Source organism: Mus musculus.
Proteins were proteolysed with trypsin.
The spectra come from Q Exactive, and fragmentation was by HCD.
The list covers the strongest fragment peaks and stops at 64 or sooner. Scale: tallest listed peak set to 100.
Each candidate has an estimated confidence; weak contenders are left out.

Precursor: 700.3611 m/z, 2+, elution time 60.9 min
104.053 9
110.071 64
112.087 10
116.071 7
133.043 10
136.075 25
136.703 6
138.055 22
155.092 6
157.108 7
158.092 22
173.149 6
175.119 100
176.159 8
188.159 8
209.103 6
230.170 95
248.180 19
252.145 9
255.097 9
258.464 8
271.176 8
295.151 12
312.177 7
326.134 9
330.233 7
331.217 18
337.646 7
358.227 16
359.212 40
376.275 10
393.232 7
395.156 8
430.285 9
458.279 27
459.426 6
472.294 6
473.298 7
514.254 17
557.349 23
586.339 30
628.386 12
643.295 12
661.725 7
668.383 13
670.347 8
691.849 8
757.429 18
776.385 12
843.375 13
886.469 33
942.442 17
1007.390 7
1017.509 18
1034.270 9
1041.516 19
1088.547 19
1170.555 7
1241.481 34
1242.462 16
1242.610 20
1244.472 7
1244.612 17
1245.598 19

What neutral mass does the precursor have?
The value is 1398.708 Da, the product of (m/z − 1.00728) and 2.

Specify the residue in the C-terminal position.
It is arginine (R).

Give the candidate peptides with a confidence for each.
(+229.16)-EVVAEEMAHR
Estimated probability: 0.99
Could also be: nothing close

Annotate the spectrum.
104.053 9 imm(M)
110.071 64 imm(H)
112.087 10 imm(R-NH3)
116.071 7 ?
133.043 10 ?
136.075 25 ?
136.703 6 ?
138.055 22 ?
155.092 6 ?
157.108 7 y1-H2O+
158.092 22 y1-NH3+
173.149 6 ?
175.119 100 y1+
176.159 8 ?
188.159 8 ?
209.103 6 internal-AH
230.170 95 whole tag
248.180 19 ?
252.145 9 ?
255.097 9 ?
258.464 8 ?
271.176 8 ?
295.151 12 y2-NH3+
312.177 7 y2+
326.134 9 ?
330.233 7 ?
331.217 18 a1+
337.646 7 ?
358.227 16 ?
359.212 40 b1+
376.275 10 ?
393.232 7 ?
395.156 8 ?
430.285 9 a2+
458.279 27 b2+
459.426 6 ?
472.294 6 ?
473.298 7 ?
514.254 17 y4+
557.349 23 b3+
586.339 30 ?
628.386 12 b4+
643.295 12 y5+
661.725 7 ?
668.383 13 ?
670.347 8 ?
691.849 8 precursor-NH3++
757.429 18 b5+
776.385 12 ?
843.375 13 y7+
886.469 33 b6+
942.442 17 y8+
1007.390 7 ?
1017.509 18 b7+
1034.270 9 ?
1041.516 19 y9+
1088.547 19 b8+
1170.555 7 ?
1241.481 34 ?
1242.462 16 ?
1242.610 20 ?
1244.472 7 ?
1244.612 17 ?
1245.598 19 ?